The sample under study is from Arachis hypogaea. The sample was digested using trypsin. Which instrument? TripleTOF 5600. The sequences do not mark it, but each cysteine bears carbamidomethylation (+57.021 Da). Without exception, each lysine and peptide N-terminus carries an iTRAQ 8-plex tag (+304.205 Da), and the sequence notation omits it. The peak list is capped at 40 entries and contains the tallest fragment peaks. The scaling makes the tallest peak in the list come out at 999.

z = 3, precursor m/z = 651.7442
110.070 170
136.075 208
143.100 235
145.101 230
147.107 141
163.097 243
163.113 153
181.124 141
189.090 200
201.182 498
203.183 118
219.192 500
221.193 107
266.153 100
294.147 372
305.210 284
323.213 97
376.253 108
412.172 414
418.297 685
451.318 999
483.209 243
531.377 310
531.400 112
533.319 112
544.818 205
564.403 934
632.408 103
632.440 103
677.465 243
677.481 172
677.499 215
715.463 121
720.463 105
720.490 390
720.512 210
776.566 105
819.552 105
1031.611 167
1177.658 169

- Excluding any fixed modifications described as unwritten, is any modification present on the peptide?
  No, none.

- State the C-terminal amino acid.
  It is lysine (K).

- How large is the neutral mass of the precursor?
  1952.211 Da, from (m/z − 1.00728) × 3.

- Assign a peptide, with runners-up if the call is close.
  ILTTSQTGAVIIK
Confidence in the match: very high
Other possibilities: none in contention

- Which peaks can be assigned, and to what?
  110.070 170 ?
136.075 208 ?
143.100 235 ?
145.101 230 ?
147.107 141 ?
163.097 243 ?
163.113 153 ?
181.124 141 ?
189.090 200 ?
201.182 498 ?
203.183 118 ?
219.192 500 ?
221.193 107 ?
266.153 100 ?
294.147 372 ?
305.210 284 tag ion
323.213 97 ?
376.253 108 ?
412.172 414 ?
418.297 685 b1
451.318 999 y1
483.209 243 ?
531.377 310 b2
531.400 112 ?
533.319 112 ?
544.818 205 ?
564.403 934 y2
632.408 103 ?
632.440 103 b3
677.465 243 ?
677.481 172 y3
677.499 215 ?
715.463 121 b4-H2O
720.463 105 ?
720.490 390 ?
720.512 210 ?
776.566 105 y4
819.552 105 ?
1031.611 167 b7-H2O
1177.658 169 b9

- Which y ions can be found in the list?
  y1, y2, y3 and y4.

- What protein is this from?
  Cupin type-1 domain-containing protein (Ahy_A03g010686, A0A445DN63), residues 216 to 228 (other genes whose proteins hold it: 1).

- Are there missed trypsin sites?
  No site was missed.

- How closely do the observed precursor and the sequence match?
  The mass error is -1.2 ppm, as the calculated m/z is 651.7450.